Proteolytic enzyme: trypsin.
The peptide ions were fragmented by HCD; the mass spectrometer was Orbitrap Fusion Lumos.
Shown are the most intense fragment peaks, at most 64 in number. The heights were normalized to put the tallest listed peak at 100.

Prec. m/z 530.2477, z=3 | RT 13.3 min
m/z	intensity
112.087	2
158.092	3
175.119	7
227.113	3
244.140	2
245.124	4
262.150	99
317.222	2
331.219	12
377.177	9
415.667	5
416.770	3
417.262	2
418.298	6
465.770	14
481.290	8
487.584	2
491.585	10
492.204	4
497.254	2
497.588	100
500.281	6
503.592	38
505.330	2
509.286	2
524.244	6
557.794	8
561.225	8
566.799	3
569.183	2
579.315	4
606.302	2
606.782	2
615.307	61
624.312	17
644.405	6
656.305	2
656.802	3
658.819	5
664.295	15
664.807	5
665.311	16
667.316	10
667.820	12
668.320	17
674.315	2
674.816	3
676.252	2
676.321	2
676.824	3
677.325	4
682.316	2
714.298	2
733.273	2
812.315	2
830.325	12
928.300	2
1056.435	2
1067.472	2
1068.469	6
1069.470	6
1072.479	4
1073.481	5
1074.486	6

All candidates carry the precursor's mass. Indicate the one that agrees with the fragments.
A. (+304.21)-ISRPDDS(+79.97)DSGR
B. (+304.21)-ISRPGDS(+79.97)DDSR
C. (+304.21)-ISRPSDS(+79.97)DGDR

Select B ((+304.21)-ISRPGDS(+79.97)DDSR). b and y ions matched: 5 for A, 11 for B and 5 for C.

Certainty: 99%
What each peak is: prec-H3PO4^3+ at 497.588; y2 at 262.150; b9-H3PO4^2+ at 615.307; b9^2+ at 664.295; b6^2+ at 465.770; b3^2+ at 331.219; y8-H3PO4 at 830.325; y3 at 377.177; b8-H3PO4^2+ at 557.794; y5-H3PO4 at 561.225; y1 at 175.119; b7-H3PO4^2+ at 500.281; b3-NH3 at 644.405; prec-H2O^3+ at 524.244; b1 at 418.298; y8-H3PO4^2+ at 415.667; b10-H3PO4^2+ at 658.819; y4 at 492.204; y2-NH3 at 245.124; y1-NH3 at 158.092; y8 at 928.300; y7-H3PO4 at 733.273; y6-H3PO4 at 676.252; b8^2+ at 606.782; b2 at 505.330; y2-H2O at 244.140; immonium R-NH3 at 112.087